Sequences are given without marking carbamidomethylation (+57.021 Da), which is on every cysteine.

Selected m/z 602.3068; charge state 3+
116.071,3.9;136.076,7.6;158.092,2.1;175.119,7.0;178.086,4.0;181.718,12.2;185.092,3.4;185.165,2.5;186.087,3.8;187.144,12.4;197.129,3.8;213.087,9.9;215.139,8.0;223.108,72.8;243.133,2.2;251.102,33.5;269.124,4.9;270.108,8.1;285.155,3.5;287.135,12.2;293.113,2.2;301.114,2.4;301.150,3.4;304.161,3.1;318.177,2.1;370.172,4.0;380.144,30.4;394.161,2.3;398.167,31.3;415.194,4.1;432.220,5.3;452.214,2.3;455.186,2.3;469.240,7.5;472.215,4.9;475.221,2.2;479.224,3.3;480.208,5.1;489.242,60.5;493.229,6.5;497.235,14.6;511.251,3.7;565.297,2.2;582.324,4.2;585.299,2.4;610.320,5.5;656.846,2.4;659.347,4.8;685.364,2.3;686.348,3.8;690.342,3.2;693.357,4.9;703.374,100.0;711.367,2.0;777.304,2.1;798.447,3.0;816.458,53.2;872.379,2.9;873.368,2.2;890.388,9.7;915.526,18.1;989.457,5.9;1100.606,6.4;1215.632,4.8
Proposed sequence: SYELPDGQIITIGNER (almost certain, 99%)
PTMs: none | Formula: C78H125N21O28 | Error: -1.0 ppm | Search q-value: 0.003 | Stretches of unproven order: S1-Y2, G7-Q8, I9-I12, G13-N14
Annotation: a2+ (223.108), b2+ (251.102), int PDGQ (398.167), b3+ (380.144), y8+ (915.526), y2-NH3+ (287.135), b8+ (890.388), int PDG (270.108), Imm-Y (136.076), y1+ (175.119), b4+ (493.229), y10+ (1100.606), y11+ (1215.632), int PDGQI (511.251), int IGN (285.155), y2+ (304.161), b8-H2O+ (872.379), y12++ (656.846), int DGQ (301.114), y4+ (475.221), b8-NH3+ (873.368), y1-NH3+ (158.092)

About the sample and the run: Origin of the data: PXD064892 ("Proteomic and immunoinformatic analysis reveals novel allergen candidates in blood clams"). Enzymatic digestion was performed using trypsin. Source instrument: Orbitrap Exploris 240.